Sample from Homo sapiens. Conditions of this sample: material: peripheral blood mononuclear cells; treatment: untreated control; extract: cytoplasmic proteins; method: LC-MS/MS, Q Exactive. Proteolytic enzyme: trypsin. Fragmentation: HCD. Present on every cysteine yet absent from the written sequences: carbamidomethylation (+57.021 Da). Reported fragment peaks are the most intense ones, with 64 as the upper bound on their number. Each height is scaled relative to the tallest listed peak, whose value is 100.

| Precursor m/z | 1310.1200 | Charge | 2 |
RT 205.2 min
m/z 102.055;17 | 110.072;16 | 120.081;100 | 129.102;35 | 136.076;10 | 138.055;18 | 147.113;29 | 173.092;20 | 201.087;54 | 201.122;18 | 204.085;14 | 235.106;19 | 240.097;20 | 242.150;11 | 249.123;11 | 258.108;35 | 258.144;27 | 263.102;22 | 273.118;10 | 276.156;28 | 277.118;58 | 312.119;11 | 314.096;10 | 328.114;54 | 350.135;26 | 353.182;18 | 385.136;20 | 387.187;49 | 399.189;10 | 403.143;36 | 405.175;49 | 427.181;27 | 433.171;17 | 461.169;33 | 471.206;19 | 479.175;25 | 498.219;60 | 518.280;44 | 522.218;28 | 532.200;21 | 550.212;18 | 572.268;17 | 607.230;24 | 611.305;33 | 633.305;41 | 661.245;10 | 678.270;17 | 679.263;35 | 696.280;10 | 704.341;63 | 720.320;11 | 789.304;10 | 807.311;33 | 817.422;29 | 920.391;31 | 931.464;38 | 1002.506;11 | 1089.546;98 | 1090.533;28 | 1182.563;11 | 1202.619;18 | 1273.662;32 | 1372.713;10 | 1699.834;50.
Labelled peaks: y1 +K = 147.113, y2 +E = 276.156, y4 +IE = 518.280, y5 +D = 633.305, y6 +A = 704.341, y7 +I = 817.422, y8 +N = 931.464, y9 +A = 1002.506, y10 +S = 1089.546, y11 +I = 1202.619, y12 +A = 1273.662, y13 +V = 1372.713, y16 +PDD = 1699.834, b2 +AE = 201.087, b4 +SD = 403.143, b5 +F = 550.212, b6 +E = 679.263, b7 +Q = 807.311, b8 +L = 920.391, y1-H2O = 129.102, y2-H2O = 258.144, y3-H2O = 387.187, b4-H2O = 385.136, b5-H2O = 532.200, b6-H2O = 661.245, b7-H2O = 789.304, a2 = 173.092, a5 = 522.218, IS internal = 201.122, DF-CO internal = 235.106, EQ-H2O internal = 240.097, QL internal = 242.150, FE-CO internal = 249.123, EQ internal = 258.108, DF internal = 263.102, SAN internal = 273.118, FE internal = 277.118, PDD internal = 328.114, SDF internal = 350.135, FEQ internal = 405.175, PDDV internal = 427.181, ESDF internal = 479.175, PDDVA internal = 498.219, PDDVAI internal = 611.305, immonium E = 102.055, immonium F = 120.081
Peptide: AESDFEQLPDDVAISANIADIEEK - very high, 99%
Modifications: none
Formula: C112H175N27O45
Error: +0.7 ppm
Protein match: Neutrophil cytosol factor 4 (NCF4, Q15080)
Protein's organism: Homo sapiens
Neutral mass: 2618.225 Da
Order not shown by the fragments: A1-E2, S3-D4, P9-D11, I21-E22